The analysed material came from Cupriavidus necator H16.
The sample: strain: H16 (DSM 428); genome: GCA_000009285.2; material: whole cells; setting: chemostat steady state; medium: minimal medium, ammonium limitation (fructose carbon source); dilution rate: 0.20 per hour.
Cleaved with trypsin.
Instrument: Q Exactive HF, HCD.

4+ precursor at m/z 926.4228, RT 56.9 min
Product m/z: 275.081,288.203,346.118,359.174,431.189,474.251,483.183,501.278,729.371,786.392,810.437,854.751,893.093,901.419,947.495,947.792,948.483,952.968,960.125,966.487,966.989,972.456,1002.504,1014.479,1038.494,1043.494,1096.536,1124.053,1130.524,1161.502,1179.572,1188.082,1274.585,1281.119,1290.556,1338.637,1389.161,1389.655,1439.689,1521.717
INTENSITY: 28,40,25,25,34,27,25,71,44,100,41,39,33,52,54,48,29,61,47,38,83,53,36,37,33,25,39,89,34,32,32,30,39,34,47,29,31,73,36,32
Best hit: ASGTNC[Carbamidomethyl]AYTTDWQGWVHLESFSAWHNTLYATK
P(correct): 90%
Theoretical neutral mass: 3701.6634 Da
Mass error: -0.3 ppm
Cleavages seen: 12 of 31
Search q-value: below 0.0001
Source protein: sn-glycerol-3-phosphate-binding periplasmic protein UgpB (ugpB, Q0K995)
Protein's organism: Cupriavidus necator
Neutral mass: 3701.662 Da
Interpreted peaks:
810.437 → y(7)
947.495 → y(8) +H
474.251 → y(8)²⁺
952.968 → y(16)²⁺
1002.504 → y(17)²⁺ +V
1124.053 → y(19)²⁺ +GW
1188.082 → y(20)²⁺ +Q
1281.119 → y(21)²⁺ +W
1338.637 → y(22)²⁺ +D
1389.161 → y(23)²⁺ +T
1439.689 → y(24)²⁺ +T
960.125 → y(24)³⁺
1014.479 → y(25)³⁺ +Y
431.189 → b(5)
1179.572 → y(20)-NH3²⁺
346.118 → internal-NC[Carbamidomethyl]A
1389.655 → y(23)²⁺ M+1